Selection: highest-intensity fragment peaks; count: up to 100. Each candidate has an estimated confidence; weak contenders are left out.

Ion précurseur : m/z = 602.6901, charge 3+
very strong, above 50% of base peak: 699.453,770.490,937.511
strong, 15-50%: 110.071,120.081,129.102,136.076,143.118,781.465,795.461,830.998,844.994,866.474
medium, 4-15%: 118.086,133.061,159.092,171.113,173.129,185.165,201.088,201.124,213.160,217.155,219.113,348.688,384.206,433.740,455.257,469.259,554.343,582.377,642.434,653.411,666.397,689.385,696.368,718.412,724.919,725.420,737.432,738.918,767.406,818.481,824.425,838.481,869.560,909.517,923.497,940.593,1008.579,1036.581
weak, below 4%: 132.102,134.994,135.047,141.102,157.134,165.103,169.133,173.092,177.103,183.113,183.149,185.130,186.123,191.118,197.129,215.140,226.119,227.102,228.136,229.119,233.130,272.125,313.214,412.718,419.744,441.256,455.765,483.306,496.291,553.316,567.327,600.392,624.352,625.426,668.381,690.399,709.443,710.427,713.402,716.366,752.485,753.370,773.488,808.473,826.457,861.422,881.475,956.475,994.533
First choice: GLPRELAEAVAGGRVLVV [secure, 99%]
Modifications: none
Formula: C80H140N24O23
Monoisotopic mass: 1805.0523 Da
Precursor mass error: -2.1 ppm
Bonds covered: 13 of 17
Source protein: SUMO-activating enzyme subunit 2 (UBA2, Q9UBT2)
Organism: Homo sapiens
Neutral mass: 1805.048 Da
Order taken from the database: G1-L2, P3-E5, G13-R14
Marked peaks: 118.086 = y1, 143.118 = a2, 157.134 = LA-CO internal, 171.113 = b2, 173.092 = AE-CO internal, 185.130 = LA internal, 185.165 = VL-CO internal, 201.088 = AE internal, 213.160 = VL internal, 217.155 = y2, 228.136 = VAG internal, 272.125 = AEA internal, 433.740 = b8++, 469.259 = b9++, 496.291 = LPRE internal, 553.316 = b5, 567.327 = PRELA internal, 642.434 = y6, 666.397 = b6, 689.385 = b14++, 696.368 = PRELAE internal, 699.453 = y7, 737.432 = b7, 738.918 = b15++, 770.490 = y8, 795.461 = b16++, 818.481 = y16++, 838.481 = a8, 844.994 = b17++, 866.474 = b8, 869.560 = y9, 909.517 = a9, 937.511 = b9, 940.593 = y10, 1008.579 = a10, 1036.581 = b10

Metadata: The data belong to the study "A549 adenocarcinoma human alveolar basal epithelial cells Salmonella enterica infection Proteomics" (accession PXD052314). Organisms in this study: Escherichia coli and Homo sapiens. Conditions of this sample: strain: A549; material: cells. No protease was used to prepare these peptides. Spectra were recorded on Orbitrap Exploris 480 using HCD fragmentation.